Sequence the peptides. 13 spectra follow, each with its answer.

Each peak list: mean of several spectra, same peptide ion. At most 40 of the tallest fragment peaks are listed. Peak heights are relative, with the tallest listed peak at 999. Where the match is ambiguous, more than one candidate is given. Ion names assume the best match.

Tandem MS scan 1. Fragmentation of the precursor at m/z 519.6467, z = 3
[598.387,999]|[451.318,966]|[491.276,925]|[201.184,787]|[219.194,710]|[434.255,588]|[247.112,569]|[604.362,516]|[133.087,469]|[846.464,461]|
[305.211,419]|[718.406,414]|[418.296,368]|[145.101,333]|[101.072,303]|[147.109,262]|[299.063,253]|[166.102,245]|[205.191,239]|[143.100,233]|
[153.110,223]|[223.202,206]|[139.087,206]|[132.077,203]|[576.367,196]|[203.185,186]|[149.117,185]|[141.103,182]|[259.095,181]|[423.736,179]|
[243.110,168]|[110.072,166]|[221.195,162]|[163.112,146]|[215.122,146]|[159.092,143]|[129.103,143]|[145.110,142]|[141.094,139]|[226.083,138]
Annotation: [(598.387, "y2"), (451.318, "y1"), (491.276, "b2"), (434.255, "b1"), (604.362, "b3"), (846.464, "b5"), (305.211, "whole tag"), (718.406, "b4"), (101.072, "imm Q"), (576.367, "a3")]
Peptide candidates:
- [iTRAQ8plex]-EGLNQIFK[iTRAQ8plex] [0.99]
Molecular formula: C57[13C]14H117N17[15N]2O19; Species: Escherichia coli

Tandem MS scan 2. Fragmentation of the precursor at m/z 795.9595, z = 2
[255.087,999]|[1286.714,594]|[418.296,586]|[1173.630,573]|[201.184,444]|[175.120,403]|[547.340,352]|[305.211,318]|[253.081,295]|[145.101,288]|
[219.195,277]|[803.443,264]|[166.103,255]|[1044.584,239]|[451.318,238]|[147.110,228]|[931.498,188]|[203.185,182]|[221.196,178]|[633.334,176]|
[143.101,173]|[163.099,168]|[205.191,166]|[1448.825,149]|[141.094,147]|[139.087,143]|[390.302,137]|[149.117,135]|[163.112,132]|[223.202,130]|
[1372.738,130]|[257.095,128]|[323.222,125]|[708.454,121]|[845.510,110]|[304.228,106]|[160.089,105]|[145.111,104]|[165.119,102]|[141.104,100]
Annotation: [(418.296, "b1"), (1173.630, "y12"), (175.120, "y1"), (547.340, "b2"), (305.211, "whole tag"), (803.443, "y9"), (1044.584, "y11"), (931.498, "y10"), (633.334, "y7"), (390.302, "a1"), (845.510, "b5")]
Peptide candidates:
- [iTRAQ8plex]-IELQGIAGTSAAR [0.99]
Molecular formula: C61[13C]7H119N20[15N]O22; Species: Escherichia coli

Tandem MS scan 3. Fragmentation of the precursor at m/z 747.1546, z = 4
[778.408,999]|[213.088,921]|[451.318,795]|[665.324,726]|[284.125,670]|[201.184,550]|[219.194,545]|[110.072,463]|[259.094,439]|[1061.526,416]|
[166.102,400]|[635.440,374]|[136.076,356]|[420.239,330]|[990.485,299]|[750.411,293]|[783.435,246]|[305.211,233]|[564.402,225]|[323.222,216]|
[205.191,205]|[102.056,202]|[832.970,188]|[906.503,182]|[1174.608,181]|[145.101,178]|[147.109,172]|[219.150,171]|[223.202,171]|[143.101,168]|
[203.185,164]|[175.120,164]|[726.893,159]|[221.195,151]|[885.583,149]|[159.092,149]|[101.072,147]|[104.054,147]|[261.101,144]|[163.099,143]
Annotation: [(778.408, "b5"), (213.088, "int PD"), (451.318, "y1"), (665.324, "b4"), (284.125, "int PDA"), (110.072, "imm H"), (1061.526, "b8"), (635.440, "y3"), (420.239, "b1"), (990.485, "b7"), (750.411, "a5"), (783.435, "y11^2"), (305.211, "whole tag"), (564.402, "y2"), (102.056, "imm E"), (832.970, "y12^2"), (906.503, "y13^2"), (1174.608, "b9"), (726.893, "y10^2"), (885.583, "y5"), (104.054, "imm M")]
Peptide candidates:
- [iTRAQ8plex]-DMGGLPDALFVIDADHEHIAIK[iTRAQ8plex] [0.99]
Molecular formula: C120[13C]14H213N33[15N]2O39S; Species: Escherichia coli

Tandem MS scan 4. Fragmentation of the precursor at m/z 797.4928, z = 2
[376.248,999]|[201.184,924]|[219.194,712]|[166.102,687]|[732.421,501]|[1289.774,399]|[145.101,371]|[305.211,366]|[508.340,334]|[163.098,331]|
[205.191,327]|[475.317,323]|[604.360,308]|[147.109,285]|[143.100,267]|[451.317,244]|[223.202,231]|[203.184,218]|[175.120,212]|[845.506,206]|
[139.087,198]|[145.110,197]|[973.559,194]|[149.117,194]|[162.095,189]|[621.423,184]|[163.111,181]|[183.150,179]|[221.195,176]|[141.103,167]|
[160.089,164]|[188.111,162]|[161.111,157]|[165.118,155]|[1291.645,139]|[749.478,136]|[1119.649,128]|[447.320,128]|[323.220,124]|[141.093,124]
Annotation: [(376.248, "b1"), (732.421, "b4"), (305.211, "whole tag"), (508.340, "y2"), (475.317, "b2"), (604.360, "b3"), (451.317, "y1"), (845.506, "b5"), (973.559, "b6"), (621.423, "y3"), (749.478, "y4"), (1119.649, "y7"), (447.320, "a2")]
Peptide candidates:
- [iTRAQ8plex]-AVEQIQLGK[iTRAQ8plex] [0.99]
Molecular formula: C57[13C]14H124N18[15N]2O20; Species: Escherichia coli

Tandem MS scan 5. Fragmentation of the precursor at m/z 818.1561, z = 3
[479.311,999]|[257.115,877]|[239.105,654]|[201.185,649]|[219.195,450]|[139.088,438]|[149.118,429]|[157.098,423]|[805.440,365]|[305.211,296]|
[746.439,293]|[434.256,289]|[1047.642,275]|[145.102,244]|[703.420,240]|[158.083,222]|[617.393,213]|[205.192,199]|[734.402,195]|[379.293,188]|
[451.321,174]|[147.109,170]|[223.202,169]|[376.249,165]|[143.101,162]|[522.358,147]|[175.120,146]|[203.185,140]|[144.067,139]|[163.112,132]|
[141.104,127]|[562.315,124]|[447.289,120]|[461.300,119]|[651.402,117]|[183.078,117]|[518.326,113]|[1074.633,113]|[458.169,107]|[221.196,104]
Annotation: [(805.440, "b5"), (305.211, "whole tag"), (434.256, "b1"), (1047.642, "y7"), (703.420, "b8^2"), (734.402, "b4"), (451.321, "y1"), (522.358, "y2"), (562.315, "b2"), (651.402, "y3")]
Peptide candidates:
- [iTRAQ8plex]-EQTAAPAK[iTRAQ8plex]PVTVEAK[iTRAQ8plex] [0.99]
Molecular formula: C88[13C]21H186N27[15N]3O32; Species: Escherichia coli

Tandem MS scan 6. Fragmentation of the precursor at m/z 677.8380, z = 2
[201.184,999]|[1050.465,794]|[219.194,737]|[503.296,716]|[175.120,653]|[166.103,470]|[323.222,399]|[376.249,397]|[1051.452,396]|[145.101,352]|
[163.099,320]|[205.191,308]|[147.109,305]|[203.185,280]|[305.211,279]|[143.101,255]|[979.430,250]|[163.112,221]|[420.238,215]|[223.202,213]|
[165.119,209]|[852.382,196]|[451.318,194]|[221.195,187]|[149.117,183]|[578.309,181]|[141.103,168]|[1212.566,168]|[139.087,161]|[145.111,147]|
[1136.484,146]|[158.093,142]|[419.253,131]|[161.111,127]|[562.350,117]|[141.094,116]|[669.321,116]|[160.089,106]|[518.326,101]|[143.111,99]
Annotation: [(503.296, "y4"), (175.120, "y1"), (376.249, "b1"), (305.211, "whole tag"), (979.430, "y8"), (852.382, "b5"), (158.093, "y1-17"), (669.321, "p-17^2")]
Peptide candidates:
- [iTRAQ8plex]-ANC[Carbamidomethyl]SDSQLR [0.90]
Molecular formula: C46[13C]7H91N18[15N]O20S; Species: Escherichia coli

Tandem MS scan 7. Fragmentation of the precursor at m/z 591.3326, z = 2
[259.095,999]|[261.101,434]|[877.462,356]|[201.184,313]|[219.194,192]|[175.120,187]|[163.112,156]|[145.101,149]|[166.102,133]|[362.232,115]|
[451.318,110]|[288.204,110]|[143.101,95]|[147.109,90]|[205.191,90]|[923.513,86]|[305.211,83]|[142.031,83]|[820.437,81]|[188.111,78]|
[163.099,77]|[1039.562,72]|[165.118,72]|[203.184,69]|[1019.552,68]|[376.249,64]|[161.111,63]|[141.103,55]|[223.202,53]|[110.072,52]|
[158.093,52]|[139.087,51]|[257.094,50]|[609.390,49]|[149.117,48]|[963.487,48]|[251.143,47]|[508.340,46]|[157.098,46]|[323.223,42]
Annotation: [(175.120, "y1"), (362.232, "b1"), (305.211, "whole tag"), (820.437, "y8"), (158.093, "y1-17")]
Peptide candidates:
- [iTRAQ8plex]-GPGSFTGVR [0.90]
Molecular formula: C45[13C]7H84N15[15N]O15; Species: Escherichia coli

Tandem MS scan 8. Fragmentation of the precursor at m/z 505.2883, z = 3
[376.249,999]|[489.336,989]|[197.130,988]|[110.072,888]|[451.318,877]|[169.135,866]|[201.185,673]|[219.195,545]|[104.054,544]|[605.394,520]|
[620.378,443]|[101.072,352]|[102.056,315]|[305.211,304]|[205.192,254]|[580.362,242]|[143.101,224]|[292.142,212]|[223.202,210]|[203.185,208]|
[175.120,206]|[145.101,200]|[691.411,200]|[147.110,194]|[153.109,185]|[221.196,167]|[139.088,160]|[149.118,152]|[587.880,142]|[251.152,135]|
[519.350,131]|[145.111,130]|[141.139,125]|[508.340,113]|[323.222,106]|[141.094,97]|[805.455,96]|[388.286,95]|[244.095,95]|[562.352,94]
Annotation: [(376.249, "b1"), (489.336, "b2"), (451.318, "y1"), (104.054, "imm M"), (620.378, "b3"), (102.056, "imm E"), (305.211, "whole tag"), (580.362, "y2"), (691.411, "b4"), (805.455, "b5"), (562.352, "y2-18")]
Peptide candidates:
- [iTRAQ8plex]-AIMANEEK[iTRAQ8plex] [0.99]
Molecular formula: C51[13C]14H112N16[15N]2O20S; Species: Escherichia coli

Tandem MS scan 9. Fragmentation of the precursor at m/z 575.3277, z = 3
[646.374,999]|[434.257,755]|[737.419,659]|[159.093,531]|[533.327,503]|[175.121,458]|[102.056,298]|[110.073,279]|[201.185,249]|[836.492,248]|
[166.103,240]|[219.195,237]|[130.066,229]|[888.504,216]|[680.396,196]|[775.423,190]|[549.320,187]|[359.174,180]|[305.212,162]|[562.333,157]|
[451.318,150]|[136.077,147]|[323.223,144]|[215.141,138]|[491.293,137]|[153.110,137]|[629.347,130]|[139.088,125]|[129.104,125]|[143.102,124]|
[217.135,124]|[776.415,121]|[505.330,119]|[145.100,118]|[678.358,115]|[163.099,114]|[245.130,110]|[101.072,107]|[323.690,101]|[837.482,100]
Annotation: [(646.374, "y5"), (434.257, "b1"), (737.419, "b4"), (533.327, "b2"), (175.121, "y1"), (102.056, "imm E"), (836.492, "b5"), (888.504, "y7"), (680.396, "b3"), (775.423, "y6"), (549.320, "y4"), (359.174, "int PFN"), (305.212, "whole tag"), (629.347, "y5-17"), (217.135, "int PF-28"), (776.415, "y6 13C"), (505.330, "a2"), (245.130, "int PF"), (323.690, "y5^2"), (837.482, "b5 13C")]
Peptide candidates:
- [iTRAQ8plex]-EVFGVLEPFNIR [0.99]
Molecular formula: C74[13C]7H126N19[15N]O21; Species: Escherichia coli

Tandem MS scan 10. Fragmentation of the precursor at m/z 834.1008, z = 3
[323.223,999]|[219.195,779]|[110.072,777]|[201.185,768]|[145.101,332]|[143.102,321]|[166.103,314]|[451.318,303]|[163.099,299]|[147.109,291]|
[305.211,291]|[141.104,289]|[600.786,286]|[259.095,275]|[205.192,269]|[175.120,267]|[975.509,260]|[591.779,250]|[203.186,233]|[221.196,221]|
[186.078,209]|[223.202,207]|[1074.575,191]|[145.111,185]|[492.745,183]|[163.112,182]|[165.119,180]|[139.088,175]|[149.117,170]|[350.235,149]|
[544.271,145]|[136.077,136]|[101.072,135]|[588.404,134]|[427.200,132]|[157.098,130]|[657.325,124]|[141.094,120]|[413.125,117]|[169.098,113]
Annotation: [(110.072, "imm H"), (305.211, "whole tag"), (600.786, "b8^2"), (175.120, "y1"), (975.509, "y9"), (591.779, "b8-18^2"), (1074.575, "y10"), (492.745, "b6^2"), (101.072, "imm Q"), (657.325, "b9^2")]
Peptide candidates:
- [iTRAQ8plex]-HNNQGESELIVGNLTLNMGR [0.90]
Molecular formula: C97[13C]7H174N33[15N]O35S; Species: Escherichia coli

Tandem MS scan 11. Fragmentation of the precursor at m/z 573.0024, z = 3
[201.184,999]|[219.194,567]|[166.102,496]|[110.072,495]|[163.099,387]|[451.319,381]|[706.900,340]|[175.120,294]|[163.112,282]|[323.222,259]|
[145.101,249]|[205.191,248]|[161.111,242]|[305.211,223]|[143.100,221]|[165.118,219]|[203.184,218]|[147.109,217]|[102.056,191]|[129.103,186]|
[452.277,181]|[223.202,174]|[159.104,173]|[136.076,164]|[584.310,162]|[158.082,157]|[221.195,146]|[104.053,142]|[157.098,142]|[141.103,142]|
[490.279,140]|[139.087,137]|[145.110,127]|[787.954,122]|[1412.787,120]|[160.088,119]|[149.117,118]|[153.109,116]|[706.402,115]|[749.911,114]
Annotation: [(451.319, "y1"), (305.211, "whole tag"), (102.056, "imm E"), (452.277, "b1"), (584.310, "b7^2"), (104.053, "imm M"), (490.279, "b5^2")]
Peptide candidates:
- [iTRAQ8plex]-FLREEMGVK[iTRAQ8plex] [0.90]
Molecular formula: C63[13C]14H129N19[15N]2O20S; Species: Escherichia coli

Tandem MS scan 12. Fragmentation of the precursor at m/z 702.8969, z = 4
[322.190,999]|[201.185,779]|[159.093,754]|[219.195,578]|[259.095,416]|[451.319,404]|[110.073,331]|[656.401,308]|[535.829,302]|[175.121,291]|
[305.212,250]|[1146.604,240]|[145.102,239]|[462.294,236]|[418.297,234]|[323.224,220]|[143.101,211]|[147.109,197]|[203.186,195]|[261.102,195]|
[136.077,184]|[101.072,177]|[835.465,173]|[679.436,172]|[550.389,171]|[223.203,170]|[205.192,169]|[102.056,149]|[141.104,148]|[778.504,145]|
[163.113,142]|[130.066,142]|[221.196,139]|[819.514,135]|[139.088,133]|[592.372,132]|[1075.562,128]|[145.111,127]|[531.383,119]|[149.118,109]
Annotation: [(322.190, "y2"), (656.401, "b6^2"), (535.829, "b4^2"), (175.121, "y1"), (305.212, "whole tag"), (462.294, "b3^2"), (101.072, "imm Q"), (102.056, "imm E"), (592.372, "b5^2")]
Peptide candidates:
- [iTRAQ8plex]-GK[iTRAQ8plex]EFIQVAEEAEK[iTRAQ8plex]DFR [0.90]
Molecular formula: C105[13C]21H202N31[15N]3O37; Species: Escherichia coli

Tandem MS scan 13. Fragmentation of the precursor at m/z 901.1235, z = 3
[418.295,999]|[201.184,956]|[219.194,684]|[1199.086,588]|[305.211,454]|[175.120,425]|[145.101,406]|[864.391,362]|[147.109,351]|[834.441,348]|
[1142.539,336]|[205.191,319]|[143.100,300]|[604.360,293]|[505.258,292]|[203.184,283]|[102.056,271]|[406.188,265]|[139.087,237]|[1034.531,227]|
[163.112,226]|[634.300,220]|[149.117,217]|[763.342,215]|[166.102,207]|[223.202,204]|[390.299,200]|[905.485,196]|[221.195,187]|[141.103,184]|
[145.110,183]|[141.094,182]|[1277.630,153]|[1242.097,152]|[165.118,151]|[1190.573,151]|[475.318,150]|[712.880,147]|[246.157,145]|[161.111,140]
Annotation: [(418.295, "b1"), (305.211, "whole tag"), (175.120, "y1"), (864.391, "y7"), (1142.539, "y18^2"), (604.360, "b3"), (505.258, "y4"), (102.056, "imm E"), (406.188, "y3"), (1034.531, "b7"), (634.300, "y5"), (763.342, "y6"), (390.299, "a1"), (905.485, "b6"), (1277.630, "b9"), (475.318, "b2"), (712.880, "y10^2"), (246.157, "y2")]
Peptide candidates:
- [iTRAQ8plex]-IGETEAENEAGK[iTRAQ8plex]TEEVC[Carbamidomethyl]AR [0.99]
Molecular formula: C97[13C]14H185N31[15N]2O42S; Species: Escherichia coli

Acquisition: Sample: Escherichia coli. For these spectra the fragmentation method was HCD.